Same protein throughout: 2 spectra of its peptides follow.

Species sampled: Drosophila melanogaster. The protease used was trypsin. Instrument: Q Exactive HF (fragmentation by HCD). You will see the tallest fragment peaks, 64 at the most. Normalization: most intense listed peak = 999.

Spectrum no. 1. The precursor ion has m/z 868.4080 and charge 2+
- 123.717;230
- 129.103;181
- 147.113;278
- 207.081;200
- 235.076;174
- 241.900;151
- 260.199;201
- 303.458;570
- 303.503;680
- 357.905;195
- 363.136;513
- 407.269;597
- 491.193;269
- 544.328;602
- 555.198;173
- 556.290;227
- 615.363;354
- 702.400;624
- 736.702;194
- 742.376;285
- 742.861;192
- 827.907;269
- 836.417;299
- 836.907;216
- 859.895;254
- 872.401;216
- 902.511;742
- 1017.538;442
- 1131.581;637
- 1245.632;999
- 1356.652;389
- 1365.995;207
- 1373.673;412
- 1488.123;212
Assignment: M[Oxidation]SQQNNDSISAHFIK
Confidence in the match: confident
Fragment annotation: 129.103 [y1-H2O+], 147.113 [y1+], 207.081 [a2+], 235.076 [b2+], 260.199 [y2+], 363.136 [b3+], 407.269 [y3+], 491.193 [b4+], 544.328 [y4+], 615.363 [y5+], 702.400 [y6+], 742.376 [y13-H2O++], 742.861 [y13-NH3++], 836.417 [p-CH4SO++], 859.895 [p-NH3++], 902.511 [y8+], 1017.538 [y9+], 1131.581 [y10+], 1245.632 [y11+], 1356.652 [y12-NH3+], 1373.673 [y12+]

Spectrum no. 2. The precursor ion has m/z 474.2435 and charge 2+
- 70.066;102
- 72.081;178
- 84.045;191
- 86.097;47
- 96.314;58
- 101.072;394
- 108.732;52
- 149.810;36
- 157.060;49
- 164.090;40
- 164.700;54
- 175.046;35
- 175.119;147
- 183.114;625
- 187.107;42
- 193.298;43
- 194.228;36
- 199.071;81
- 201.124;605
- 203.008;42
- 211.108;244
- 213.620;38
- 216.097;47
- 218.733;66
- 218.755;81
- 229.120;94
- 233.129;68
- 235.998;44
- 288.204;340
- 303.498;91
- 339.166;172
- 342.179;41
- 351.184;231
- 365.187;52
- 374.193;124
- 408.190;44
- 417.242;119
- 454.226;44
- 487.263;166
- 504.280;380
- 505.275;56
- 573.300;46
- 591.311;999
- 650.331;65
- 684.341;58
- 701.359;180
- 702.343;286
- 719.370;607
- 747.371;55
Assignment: EVQSSELR
Confidence in the match: confident
Fragment annotation: 72.081 [immonium V], 84.045 [immonium E-H2O], 86.097 [immonium L/I], 101.072 [immonium Q], 175.119 [y1+], 201.124 [a2+], 211.108 [b2-H2O+], 216.097 [internal QS], 229.120 [b2+], 288.204 [y2+], 339.166 [b3-H2O+], 351.184 [y6-H2O++], 417.242 [y3+], 504.280 [y4+], 573.300 [y5-H2O+], 591.311 [y5+], 701.359 [y6-H2O+], 702.343 [y6-NH3+], 719.370 [y6+]

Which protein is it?
GH01576p (msk, Q86NK4).

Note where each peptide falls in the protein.
EVQSSELR (770-777), MSQQNNDSISAHFIK (802-816).

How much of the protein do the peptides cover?
The protein has 1049 residues and they cover 23 of them (2%).